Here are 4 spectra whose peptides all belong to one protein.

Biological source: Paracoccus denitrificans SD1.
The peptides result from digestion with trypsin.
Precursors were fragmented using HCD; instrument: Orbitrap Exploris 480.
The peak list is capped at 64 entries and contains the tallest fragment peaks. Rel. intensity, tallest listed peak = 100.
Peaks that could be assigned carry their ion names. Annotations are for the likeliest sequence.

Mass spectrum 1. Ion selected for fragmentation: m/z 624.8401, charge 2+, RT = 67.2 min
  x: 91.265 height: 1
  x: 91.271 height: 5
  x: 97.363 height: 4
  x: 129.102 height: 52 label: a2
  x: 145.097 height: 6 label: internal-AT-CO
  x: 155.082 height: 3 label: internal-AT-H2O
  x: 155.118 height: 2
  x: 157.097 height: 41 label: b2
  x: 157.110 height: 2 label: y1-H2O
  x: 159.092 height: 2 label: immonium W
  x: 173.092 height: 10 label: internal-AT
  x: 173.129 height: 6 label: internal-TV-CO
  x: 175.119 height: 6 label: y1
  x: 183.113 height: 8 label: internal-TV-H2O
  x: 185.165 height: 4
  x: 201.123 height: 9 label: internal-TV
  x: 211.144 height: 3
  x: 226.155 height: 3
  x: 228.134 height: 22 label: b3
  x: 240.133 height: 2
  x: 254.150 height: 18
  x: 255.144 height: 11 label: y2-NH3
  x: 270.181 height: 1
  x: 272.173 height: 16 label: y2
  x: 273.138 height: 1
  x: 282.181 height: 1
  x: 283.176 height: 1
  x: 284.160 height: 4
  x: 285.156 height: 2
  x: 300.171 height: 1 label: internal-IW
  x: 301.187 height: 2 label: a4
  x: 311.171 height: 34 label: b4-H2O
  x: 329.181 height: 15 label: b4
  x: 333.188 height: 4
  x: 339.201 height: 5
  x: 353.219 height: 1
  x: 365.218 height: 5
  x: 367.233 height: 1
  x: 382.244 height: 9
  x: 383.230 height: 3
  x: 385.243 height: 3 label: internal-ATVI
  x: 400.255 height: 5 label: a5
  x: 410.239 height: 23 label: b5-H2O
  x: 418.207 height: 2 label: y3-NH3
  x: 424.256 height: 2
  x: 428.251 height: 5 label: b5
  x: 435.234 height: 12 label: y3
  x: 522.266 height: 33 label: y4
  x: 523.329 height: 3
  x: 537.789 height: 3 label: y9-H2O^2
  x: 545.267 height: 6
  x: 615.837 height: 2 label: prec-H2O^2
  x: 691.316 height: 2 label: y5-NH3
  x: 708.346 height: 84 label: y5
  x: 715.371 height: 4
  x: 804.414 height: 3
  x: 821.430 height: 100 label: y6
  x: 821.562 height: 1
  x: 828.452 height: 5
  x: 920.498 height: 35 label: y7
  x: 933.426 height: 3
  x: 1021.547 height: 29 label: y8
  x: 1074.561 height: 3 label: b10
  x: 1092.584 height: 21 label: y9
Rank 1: GVATVIWSYPR
Match probability: 99%
Other possibilities: n/a

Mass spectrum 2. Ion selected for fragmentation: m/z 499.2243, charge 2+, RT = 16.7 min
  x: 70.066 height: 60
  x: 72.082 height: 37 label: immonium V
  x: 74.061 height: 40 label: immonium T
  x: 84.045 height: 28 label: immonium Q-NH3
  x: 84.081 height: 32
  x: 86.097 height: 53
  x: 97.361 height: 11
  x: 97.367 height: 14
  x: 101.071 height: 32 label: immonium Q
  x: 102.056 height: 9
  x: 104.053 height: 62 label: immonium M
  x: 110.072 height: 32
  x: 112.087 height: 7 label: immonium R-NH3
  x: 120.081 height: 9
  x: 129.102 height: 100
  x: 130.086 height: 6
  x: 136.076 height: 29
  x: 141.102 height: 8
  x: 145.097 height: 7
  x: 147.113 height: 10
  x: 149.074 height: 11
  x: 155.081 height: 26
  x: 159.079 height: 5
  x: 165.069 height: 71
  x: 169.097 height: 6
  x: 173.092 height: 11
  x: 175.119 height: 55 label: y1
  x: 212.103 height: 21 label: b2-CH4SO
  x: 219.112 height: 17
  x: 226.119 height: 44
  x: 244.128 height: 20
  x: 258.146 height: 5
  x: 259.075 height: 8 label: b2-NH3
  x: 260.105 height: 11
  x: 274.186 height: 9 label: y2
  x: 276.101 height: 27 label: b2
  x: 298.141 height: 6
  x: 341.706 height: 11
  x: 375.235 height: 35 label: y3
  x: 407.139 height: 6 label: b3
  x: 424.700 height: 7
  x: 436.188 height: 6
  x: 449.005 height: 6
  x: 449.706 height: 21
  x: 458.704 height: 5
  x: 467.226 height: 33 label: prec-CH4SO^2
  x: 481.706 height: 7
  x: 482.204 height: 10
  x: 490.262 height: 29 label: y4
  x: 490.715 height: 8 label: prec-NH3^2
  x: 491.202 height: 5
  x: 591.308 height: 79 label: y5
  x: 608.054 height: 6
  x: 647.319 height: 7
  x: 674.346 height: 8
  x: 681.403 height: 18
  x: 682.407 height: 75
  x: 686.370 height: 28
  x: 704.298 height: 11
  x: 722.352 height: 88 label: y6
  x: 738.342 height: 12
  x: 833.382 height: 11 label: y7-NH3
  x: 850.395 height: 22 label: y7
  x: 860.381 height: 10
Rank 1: M[Oxidation]QMTDTVR
Match probability: 99%
Other possibilities: n/a

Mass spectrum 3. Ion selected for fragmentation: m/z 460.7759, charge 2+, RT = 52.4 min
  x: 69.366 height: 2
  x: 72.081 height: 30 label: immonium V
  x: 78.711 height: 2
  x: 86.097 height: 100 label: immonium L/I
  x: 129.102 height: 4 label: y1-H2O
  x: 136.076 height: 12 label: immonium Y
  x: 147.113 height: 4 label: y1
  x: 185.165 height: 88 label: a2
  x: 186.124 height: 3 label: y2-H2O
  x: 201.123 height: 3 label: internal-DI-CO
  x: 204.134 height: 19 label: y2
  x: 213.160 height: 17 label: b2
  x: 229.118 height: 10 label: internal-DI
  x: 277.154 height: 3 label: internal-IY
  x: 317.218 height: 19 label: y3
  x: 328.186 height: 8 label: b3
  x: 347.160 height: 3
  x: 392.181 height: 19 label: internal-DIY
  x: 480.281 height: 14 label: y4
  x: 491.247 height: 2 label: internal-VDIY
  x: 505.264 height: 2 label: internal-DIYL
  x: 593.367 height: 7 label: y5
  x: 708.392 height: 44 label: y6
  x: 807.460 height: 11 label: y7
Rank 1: LVDIYLGK
Match probability: 99%
Other possibilities: n/a

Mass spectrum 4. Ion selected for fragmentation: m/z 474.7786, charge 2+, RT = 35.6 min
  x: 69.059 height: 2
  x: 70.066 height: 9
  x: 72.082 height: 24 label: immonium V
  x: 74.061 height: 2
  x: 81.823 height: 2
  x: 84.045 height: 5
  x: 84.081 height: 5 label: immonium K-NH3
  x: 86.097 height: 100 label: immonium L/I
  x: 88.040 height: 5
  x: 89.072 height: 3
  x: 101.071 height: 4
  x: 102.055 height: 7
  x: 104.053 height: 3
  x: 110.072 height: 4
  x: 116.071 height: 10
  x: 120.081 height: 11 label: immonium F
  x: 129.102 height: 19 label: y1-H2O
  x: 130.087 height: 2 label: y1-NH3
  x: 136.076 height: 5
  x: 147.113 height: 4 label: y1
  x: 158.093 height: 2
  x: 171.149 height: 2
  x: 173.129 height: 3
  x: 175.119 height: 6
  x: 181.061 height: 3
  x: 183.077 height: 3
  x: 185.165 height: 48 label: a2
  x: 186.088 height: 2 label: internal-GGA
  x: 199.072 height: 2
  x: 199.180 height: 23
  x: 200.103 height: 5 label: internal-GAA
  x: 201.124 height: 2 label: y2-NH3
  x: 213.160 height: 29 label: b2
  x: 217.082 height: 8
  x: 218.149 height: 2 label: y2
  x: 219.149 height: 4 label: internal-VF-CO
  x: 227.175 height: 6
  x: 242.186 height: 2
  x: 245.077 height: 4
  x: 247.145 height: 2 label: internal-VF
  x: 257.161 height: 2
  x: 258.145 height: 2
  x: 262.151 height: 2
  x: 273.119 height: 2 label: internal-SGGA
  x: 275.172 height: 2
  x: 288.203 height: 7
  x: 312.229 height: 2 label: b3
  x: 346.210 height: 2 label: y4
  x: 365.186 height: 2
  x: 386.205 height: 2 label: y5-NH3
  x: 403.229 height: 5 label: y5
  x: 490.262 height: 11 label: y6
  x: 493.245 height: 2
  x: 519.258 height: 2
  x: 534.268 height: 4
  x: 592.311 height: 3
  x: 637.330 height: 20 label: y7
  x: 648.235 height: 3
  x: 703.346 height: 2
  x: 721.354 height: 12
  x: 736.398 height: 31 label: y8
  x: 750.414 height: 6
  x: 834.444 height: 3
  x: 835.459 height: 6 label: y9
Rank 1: IVVFSGGAAK
Match probability: 98%
Other possibilities: n/a

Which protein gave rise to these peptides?
fructose-bisphosphate aldolase (Pden_1920, A1B3C0).

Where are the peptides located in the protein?
MQMTDTVR (1-8), GVATVIWSYPR (166-176), IVVFSGGAAK (251-260), LVDIYLGK (301-308).

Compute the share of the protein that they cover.
Sequence coverage: 37/309 residues, 12%.